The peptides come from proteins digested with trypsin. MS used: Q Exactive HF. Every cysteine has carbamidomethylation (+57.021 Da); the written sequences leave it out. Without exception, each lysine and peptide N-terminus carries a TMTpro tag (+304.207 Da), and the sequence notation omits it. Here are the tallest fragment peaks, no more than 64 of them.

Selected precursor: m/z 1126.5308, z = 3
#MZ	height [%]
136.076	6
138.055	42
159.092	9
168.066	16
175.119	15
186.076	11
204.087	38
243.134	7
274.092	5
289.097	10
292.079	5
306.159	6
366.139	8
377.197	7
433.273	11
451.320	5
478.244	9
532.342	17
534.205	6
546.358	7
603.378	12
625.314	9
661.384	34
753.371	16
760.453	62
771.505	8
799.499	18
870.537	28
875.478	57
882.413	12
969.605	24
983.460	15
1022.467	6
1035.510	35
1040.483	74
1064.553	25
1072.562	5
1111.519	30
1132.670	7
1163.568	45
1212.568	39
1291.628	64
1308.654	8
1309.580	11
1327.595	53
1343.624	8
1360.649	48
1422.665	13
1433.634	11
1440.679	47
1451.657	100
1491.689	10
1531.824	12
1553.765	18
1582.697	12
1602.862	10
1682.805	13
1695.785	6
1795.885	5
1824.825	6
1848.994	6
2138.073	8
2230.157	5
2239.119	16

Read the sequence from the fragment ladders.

Precursor m/z 1126.5308 at 3+ works out to 3376.571 Da neutral mass.

y ions in order from the C-terminus, measured from water plus a proton (19.018):
y1 175.119: +156.101 = R
y2 306.159: +131.040 = M
y3 377.197: +71.038 = A
y4 478.244: +101.047 = T
y5 625.314: +147.070 = F
y6 753.371: +128.057 = Q
y7 882.413: +129.042 = E
y8 983.460: +101.047 = T
y9 1040.483: +57.023 = G
y10 1111.519: +71.036 = A
y11 1212.568: +101.049 = T
y12 1327.595: +115.027 = D
y13 1440.679: +113.084 = L/I
y14 1553.765: +113.086 = L/I
y15 1682.805: +129.040 = E
y16 1795.885: +113.080 = L/I
Mass difference, last y ion to MH+: 1581.69 = a stretch of undetermined residues

The b series is read from the N-terminus and starts from a proton (1.007):
b1 433.273: +432.266 = Q with the terminal +304.21
b2 532.342: +99.069 = V
b3 661.384: +129.042 = E
b4 760.453: +99.069 = V
b5 875.478: +115.025 = D
b6 1035.510: +160.032 = C(+57.02)
b7 1163.568: +128.058 = Q
b8 1291.628: +128.060 = Q
b9 1451.657: +160.029 = C(+57.02)
b10 1582.697: +131.040 = M
b11 1695.785: +113.088 = L/I
b12 1824.825: +129.040 = E

The peptide assignment is QVEVDCQQCMLEILDTAGTEQFTAMR, for which the calculated mass is 3376.573 Da. The steps do not tell L from I, so the letters chosen there are not shown by the ladders.

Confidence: 99%
Annotated peaks:
m/z 175.12: y1
m/z 243.13: int(LE)
m/z 289.10: int(CQ)
m/z 292.08: int(CM)
m/z 306.16: y2
m/z 377.20: y3
m/z 433.27: b1
m/z 478.24: y4
m/z 532.34: b2
m/z 534.21: int(CMLE)
m/z 625.31: y5
m/z 661.38: b3
m/z 753.37: y6
m/z 760.45: b4
m/z 875.48: b5
m/z 882.41: y7
m/z 983.46: y8
m/z 1022.47: y9-H2O
m/z 1035.51: b6
m/z 1040.48: y9
m/z 1111.52: y10
m/z 1163.57: b7
m/z 1212.57: y11
m/z 1291.63: b8
m/z 1309.58: y22++
m/z 1327.60: y12
m/z 1422.67: y13-H2O
m/z 1433.63: b9-H2O
m/z 1440.68: y13
m/z 1451.66: b9
m/z 1553.77: y14
m/z 1582.70: b10
m/z 1682.81: y15
m/z 1695.79: b11
m/z 1795.89: y16
m/z 1824.83: b12